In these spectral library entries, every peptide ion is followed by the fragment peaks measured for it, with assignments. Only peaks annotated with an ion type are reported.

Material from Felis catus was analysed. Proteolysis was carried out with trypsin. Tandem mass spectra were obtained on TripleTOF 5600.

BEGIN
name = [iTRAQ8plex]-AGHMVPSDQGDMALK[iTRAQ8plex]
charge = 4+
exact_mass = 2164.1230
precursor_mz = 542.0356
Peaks
* peak 104.054 I=16 [immonium M]
* peak 110.070 I=13 [immonium H]
* peak 157.095 I=7 [internal PS-28]
* peak 185.091 I=13 [internal PS]
* peak 244.089 I=6 [internal DQ]
* peak 285.666 I=33 [b3(2+)]
* peak 305.210 I=5 [intact tag]
* peak 326.125 I=6 [internal GHM]
* peak 348.254 I=4 [a1]
* peak 351.186 I=23 [b4(2+)]
* peak 376.248 I=27 [b1]
* peak 428.171 I=8 [internal PSDQ]
* peak 433.268 I=48 [b2]
* peak 451.314 I=78 [y1]
* peak 564.395 I=4 [y2]
* peak 570.333 I=40 [b3]
* peak 600.221 I=38 [internal PSDQGD]
* peak 635.444 I=14 [y3]
* peak 673.368 I=16 [a4]
* peak 701.368 I=79 [b4]
* peak 800.434 I=100 [b5]
* peak 966.504 I=6 [b7-18]
* peak 1099.541 I=10 [b8]
* peak 1399.637 I=8 [b11]
END
How sure: very high, 99%

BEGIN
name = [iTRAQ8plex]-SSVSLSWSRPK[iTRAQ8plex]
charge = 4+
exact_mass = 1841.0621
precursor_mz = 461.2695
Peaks
* peak 159.093 I=72 [immonium W]
* peak 305.208 I=62 [intact tag]
* peak 392.238 I=52 [b1]
* peak 396.253 I=28 [y4(2+)]
* peak 451.275 I=17 [a2]
* peak 451.314 I=29 [y1]
* peak 479.268 I=100 [b2]
* peak 489.294 I=16 [y5(2+)]
* peak 548.372 I=17 [y2]
* peak 550.343 I=19 [a3]
* peak 560.333 I=16 [b3-18]
* peak 578.349 I=22 [b3]
* peak 589.362 I=13 [y7(2+)]
* peak 647.369 I=29 [b4-18]
* peak 665.373 I=28 [b4]
* peak 791.495 I=11 [y4]
* peak 960.559 I=11 [y5-17]
* peak 1064.603 I=59 [y6]
* peak 1177.685 I=18 [y7]
* peak 1264.734 I=28 [y8]
END
How sure: very high, 99%

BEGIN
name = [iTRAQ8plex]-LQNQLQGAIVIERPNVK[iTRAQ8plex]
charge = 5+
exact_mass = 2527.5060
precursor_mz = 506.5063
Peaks
* peak 242.150 I=24 [internal GAI]
* peak 305.210 I=41 [intact tag]
* peak 390.306 I=17 [a1]
* peak 418.294 I=100 [b1]
* peak 451.323 I=60 [y1]
* peak 546.358 I=19 [b2]
* peak 660.397 I=34 [b3]
* peak 761.474 I=17 [y4]
* peak 771.422 I=18 [b4-17]
* peak 788.451 I=45 [b4]
* peak 1046.631 I=17 [y6]
* peak 1086.608 I=19 [b7]
* peak 1159.710 I=35 [y7]
* peak 1258.771 I=23 [y8]
END
How sure: very high, 99%